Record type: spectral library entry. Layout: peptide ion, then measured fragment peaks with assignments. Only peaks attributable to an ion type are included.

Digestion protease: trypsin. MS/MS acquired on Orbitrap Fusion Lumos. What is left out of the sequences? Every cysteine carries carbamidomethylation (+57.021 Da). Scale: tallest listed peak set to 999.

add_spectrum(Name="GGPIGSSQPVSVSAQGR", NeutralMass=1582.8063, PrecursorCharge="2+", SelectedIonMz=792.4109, peakList=[(175.1188, 57, "y1"), (183.1491, 200, "int PI-CO"), (211.1444, 24, "int PI"), (212.1030, 141, "b3"), (232.1409, 22, "y2"), (268.1651, 34, "int GPI"), (297.1917, 80, "a4"), (325.1883, 32, "b4"), (518.2699, 118, "y5"), (617.3411, 48, "y6"), (704.3725, 140, "y7"), (803.4252, 47, "y8"), (882.4793, 35, "y9-H2O"), (883.4610, 39, "y9-NH3"), (900.4894, 999, "y9"), (1011.5287, 69, "y10-NH3"), (1028.5421, 139, "y10"), (1115.5807, 295, "y11"), (1202.6086, 204, "y12"), (1241.6223, 68, "y13-H2O"), (1242.6123, 73, "y13-NH3"), (1259.6312, 787, "y13"), (1372.7158, 61, "y14")])
Probability correct: 99%